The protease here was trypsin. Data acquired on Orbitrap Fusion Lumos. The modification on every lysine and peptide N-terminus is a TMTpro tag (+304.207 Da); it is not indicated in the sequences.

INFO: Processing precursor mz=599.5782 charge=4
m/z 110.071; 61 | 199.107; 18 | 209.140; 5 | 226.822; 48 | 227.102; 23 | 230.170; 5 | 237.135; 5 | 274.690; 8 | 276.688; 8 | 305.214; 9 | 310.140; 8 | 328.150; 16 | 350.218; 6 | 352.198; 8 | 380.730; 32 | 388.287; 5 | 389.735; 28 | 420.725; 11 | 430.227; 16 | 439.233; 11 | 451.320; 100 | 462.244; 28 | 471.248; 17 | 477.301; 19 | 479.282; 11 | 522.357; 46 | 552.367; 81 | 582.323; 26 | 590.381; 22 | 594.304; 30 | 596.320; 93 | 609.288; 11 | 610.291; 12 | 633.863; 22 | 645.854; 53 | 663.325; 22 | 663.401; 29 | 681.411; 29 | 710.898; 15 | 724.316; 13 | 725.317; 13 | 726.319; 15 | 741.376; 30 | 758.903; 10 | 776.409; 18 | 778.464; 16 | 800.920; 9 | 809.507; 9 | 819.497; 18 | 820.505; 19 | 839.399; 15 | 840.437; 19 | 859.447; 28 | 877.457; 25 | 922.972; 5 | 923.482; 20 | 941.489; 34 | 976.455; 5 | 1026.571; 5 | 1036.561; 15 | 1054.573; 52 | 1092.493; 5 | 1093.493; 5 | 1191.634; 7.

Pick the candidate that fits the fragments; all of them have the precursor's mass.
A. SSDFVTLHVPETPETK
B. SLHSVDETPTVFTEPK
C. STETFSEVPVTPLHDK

It's A: SSDFVTLHVPETPETK.

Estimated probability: 99%
Fragment ions:
451.320: y1
596.320: b8^2+
552.367: y2
110.071: H immonium
645.854: b9^2+
1054.573: b7
941.489: b6
380.730: y4-H2O^2+
594.304: b3
741.376: b4
663.401: y3-H2O
681.411: y3
389.735: y4^2+
227.102: internal PE
923.482: b6-H2O
840.437: b5
199.107: internal TP
778.464: y4
328.150: internal PET
1036.561: b7-H2O
479.282: b2
758.903: b11^2+
305.214: tag ion
352.198: internal TLH
310.140: internal PET-H2O
276.688: y2^2+
1191.634: b8
350.218: internal LHV
237.135: internal HV
209.140: internal HV-CO